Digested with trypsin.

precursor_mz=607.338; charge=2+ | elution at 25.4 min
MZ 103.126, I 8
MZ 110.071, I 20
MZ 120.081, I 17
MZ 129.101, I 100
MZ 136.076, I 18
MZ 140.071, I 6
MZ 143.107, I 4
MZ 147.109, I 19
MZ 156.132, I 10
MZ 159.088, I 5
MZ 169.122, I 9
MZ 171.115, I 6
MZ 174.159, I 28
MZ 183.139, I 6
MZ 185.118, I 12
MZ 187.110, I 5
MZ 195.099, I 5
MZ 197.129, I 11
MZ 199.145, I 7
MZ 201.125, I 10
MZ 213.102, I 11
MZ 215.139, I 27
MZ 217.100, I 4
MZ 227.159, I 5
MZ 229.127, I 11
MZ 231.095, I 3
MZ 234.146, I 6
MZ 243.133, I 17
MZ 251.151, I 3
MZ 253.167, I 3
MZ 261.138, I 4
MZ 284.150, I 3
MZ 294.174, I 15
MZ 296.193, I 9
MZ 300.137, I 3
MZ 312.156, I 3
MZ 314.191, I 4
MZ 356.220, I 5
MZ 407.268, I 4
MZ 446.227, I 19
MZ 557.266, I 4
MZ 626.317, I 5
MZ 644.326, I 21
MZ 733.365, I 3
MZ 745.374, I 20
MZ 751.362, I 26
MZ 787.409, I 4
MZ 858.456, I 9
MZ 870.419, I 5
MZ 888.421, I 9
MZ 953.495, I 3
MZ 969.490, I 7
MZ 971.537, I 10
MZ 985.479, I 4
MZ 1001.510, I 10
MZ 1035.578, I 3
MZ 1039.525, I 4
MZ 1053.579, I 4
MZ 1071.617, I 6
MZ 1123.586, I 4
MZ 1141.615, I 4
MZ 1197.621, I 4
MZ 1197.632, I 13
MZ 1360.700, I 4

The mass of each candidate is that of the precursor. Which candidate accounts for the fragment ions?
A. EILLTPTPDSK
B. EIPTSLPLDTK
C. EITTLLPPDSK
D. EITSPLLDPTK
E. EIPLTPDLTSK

Pick A, EILLTPTPDSK.

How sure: secure
Marked peaks:
129.101  y1-H2O+
215.139  a2+
234.146  y2+
243.133  b2+
356.220  b3+
446.227  y4+
626.317  y6-H2O+
644.326  y6+
745.374  y7+
858.456  y8+
971.537  y9+
Likely interfering peptide: ETVEYPVLHPDQYTK (3+, m/z 606.97): y6+ 751.362, y7+ 888.421, y8+ 1001.510, y10+ 1197.632, y11+ 1360.700